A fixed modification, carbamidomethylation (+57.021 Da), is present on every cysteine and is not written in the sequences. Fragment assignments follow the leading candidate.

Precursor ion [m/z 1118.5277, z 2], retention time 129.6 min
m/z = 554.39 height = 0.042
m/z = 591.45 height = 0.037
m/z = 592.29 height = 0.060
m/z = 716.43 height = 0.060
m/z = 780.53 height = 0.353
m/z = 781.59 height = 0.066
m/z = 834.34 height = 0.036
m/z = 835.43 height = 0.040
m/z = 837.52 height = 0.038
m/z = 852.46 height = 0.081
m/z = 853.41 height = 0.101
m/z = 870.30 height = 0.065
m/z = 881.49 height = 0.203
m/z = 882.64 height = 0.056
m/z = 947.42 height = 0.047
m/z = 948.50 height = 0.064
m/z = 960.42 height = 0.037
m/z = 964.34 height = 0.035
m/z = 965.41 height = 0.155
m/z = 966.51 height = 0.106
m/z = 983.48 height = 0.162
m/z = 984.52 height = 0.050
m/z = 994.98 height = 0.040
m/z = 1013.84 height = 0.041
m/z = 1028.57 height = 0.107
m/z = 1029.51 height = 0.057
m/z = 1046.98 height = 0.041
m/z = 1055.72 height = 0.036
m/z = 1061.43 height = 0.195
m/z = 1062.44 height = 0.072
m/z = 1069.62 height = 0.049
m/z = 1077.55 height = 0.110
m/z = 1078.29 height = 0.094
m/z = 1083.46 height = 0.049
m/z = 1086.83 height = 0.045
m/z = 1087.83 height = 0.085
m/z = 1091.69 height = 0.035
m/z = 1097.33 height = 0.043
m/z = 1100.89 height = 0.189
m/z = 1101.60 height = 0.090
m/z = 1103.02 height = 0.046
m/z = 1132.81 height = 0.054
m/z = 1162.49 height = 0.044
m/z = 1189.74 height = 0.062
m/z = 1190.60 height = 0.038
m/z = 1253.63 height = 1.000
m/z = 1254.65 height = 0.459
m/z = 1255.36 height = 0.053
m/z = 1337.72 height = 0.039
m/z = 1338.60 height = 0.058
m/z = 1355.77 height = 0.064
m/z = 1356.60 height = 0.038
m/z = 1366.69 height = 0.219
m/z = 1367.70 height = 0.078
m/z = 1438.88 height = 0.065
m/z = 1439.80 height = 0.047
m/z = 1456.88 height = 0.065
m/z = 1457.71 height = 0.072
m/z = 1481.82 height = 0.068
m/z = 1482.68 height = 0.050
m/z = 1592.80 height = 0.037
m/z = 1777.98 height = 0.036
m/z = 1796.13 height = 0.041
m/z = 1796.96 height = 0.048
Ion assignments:
554.39 y4+
780.53 y6+
781.59 y6+ isotope
852.46 b7-H2O+
853.41 b7-NH3+
881.49 y7+
882.64 y7+ isotope
965.41 b8-H2O+
983.48 b8+
984.52 b8+ isotope
1028.57 y8+
1029.51 y8+ isotope
1253.63 y10+
1254.65 y10+ isotope
1337.72 b11-H2O+
1338.60 b11-NH3+
1355.77 b11+
1356.60 b11+ isotope
1366.69 y11+
1367.70 y11+ isotope
1481.82 y12+
1482.68 y12+ isotope
1592.80 y13-NH3+
1777.98 b15-H2O+
Candidates, best first:
- QTYSFQDLPQFTPEIFM[Oxidation]K [very likely]
Modified residues: oxidation on M17
Molecular formula: C104H150N22O31S
Monoisotopic mass: 2235.0558 Da
Precursor mass error: -6.7 ppm
Explained intensity: 59%
Cleavages seen: 7 of 17
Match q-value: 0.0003
Protein match: Peptide chain release factor 3 (prfC, A6QFN0)
Protein positions: 378-395
Taxon: Staphylococcus aureus
Neutral mass: 2235.041 Da

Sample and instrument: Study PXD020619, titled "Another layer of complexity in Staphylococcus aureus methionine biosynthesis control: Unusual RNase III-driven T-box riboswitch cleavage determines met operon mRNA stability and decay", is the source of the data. The specimen is from Staphylococcus aureus subsp. aureus str. Newman. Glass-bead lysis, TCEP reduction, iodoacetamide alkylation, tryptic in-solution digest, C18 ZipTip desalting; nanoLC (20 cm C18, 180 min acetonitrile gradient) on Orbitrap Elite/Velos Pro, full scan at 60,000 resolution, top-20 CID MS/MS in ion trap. Sample conditions: strain: Newman; material: cells; medium: chemically defined medium without methionine; treatment: methionine addition after methionine deprivation; dose: 10 mM methionine; time: 60 min after methionine addition; method: Orbitrap Elite, label-free. The protein sample was treated with trypsin for digestion. The technique used to fragment the peptides was CID. Expect fragment mass errors of up to 0.5 m/z.